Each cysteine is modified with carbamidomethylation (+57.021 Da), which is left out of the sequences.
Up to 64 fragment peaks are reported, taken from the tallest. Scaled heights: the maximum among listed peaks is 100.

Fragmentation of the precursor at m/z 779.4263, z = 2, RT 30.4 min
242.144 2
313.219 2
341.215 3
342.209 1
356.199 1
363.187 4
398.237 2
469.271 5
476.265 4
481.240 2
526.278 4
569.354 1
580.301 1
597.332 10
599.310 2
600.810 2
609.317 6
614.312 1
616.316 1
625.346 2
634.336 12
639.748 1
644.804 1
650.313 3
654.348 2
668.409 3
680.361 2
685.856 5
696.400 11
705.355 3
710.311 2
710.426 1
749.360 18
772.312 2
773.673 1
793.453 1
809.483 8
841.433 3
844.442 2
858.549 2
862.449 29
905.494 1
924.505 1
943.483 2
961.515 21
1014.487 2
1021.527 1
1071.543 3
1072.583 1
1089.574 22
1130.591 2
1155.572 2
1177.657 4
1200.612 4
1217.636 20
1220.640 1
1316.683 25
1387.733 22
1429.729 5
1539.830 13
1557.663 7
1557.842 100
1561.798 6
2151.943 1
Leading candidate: AVAVQQVLDGTISEK
Reliability: 99%
Modifications: none
Formula: C67H116N18O24
Theoretical neutral mass: 1556.8410 Da
Precursor error: -1.9 ppm
Matched intensity: 81%
Bond coverage: 10 of 14
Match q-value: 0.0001
Observed mass: 1556.838 Da
Specificity: one end was not made by the enzyme
Order taken from the database: A1-V2, G10-T11, S13-K15
Peak labels:
242.144  b3
313.219  a4
341.215  b4
363.187  y3
398.237  int. VAVQ
469.271  b5
476.265  y4
580.301  b6-NH3
597.332  b6
600.810  y11-NH3++
609.317  y11++
616.316  y6-H2O
634.336  y6
668.409  a7
685.856  y13-NH3++
696.400  b7
749.360  y7
809.483  b8
844.442  y8-H2O
862.449  y8
924.505  b9
961.515  y9
1071.543  y10-H2O
1089.574  y10
1177.657  b12-H2O
1200.612  y11-NH3
1217.636  y11
1316.683  y12
1387.733  y13
1557.842  parent

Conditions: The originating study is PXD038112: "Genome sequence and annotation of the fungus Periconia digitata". The sample originates from Periconia digitata. The sample: strain: Y3 (CNCM I-4278); material: mycelium. The digest was prepared with trypsin. Instrument | timsTOF Pro.